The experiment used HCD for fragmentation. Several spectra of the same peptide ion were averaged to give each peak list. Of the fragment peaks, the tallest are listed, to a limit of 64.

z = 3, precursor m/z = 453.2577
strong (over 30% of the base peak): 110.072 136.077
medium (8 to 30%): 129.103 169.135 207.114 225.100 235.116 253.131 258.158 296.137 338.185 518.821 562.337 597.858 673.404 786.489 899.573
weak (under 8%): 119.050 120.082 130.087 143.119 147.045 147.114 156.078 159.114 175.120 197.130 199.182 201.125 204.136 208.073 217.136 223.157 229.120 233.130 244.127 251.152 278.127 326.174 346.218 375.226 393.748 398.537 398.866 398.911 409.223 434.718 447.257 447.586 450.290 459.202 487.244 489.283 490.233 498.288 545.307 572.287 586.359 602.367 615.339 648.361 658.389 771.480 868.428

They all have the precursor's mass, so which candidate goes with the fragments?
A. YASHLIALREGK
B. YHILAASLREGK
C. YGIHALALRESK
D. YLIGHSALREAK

YASHLIALREGK, choice A. For the b and y ions, the match counts are 14 for A, 5 for B, 3 for C and 3 for D.

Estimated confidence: secure
Explained peaks: 110.072 [immonium H], 129.103 [y1-H2O], 130.087 [y1-NH3], 136.077 [immonium Y], 147.114 [y1], 204.136 [y2], 207.114 [a2], 223.157 [int HL-CO], 225.100 [int SH], 251.152 [int HL], 278.127 [int ASH-H2O], 296.137 [int ASH], 338.185 [int SHL], 346.218 [y9 3+], 375.226 [y10 3+], 393.748 [y7 2+], 398.911 [y11 3+], 409.223 [int ASHL], 447.257 [p-H2O 3+], 447.586 [p-NH3 3+], 450.290 [y8 2+], 459.202 [b4], 489.283 [y4], 518.821 [y9 2+], 562.337 [y10 2+], 572.287 [b5], 597.858 [y11 2+], 602.367 [y5], 673.404 [y6], 786.489 [y7], 899.573 [y8]